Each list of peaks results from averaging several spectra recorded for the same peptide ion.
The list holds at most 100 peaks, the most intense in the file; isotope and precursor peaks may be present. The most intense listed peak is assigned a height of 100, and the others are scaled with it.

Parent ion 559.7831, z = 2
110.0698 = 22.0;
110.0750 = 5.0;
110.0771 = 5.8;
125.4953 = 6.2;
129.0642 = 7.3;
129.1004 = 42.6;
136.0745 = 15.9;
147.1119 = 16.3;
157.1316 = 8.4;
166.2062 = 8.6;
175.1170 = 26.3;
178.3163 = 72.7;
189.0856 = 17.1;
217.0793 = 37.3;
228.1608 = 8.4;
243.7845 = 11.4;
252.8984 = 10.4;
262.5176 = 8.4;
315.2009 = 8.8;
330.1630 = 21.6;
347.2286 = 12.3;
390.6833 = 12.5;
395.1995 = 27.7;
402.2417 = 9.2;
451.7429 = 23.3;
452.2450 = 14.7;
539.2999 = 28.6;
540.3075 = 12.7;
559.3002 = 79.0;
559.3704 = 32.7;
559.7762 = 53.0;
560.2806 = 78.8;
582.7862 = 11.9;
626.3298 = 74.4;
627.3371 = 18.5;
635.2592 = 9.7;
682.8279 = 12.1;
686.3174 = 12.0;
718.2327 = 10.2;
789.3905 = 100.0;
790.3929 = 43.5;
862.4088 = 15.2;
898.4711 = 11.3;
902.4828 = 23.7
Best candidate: TDIYSHQVR [99%]
Chemical formula: C48H75N15O16
Monoisotopic mass: 1117.5516 Da
Share of listed intensity explained: 52%
Species: Escherichia coli
Order not fixed by the main ion series: T1-D2, Q7-V8
Labelled peaks: 110.0698 (Imm-H), 136.0745 (Imm-Y), 175.1170 (y1), 189.0856 (a2), 217.0793 (b2), 330.1630 (b3), 395.1995 (y6(2+)), 402.2417 (y3), 451.7429 (y7(2+)), 452.2450 (y7(2+) isotope), 539.2999 (y4), 540.3075 (y4 isotope), 559.7762 (precursor(2+)), 626.3298 (y5), 627.3371 (y5 isotope), 789.3905 (y6), 790.3929 (y6 isotope), 902.4828 (y7)

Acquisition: The specimen is from Escherichia coli. Fragmentation method: HCD.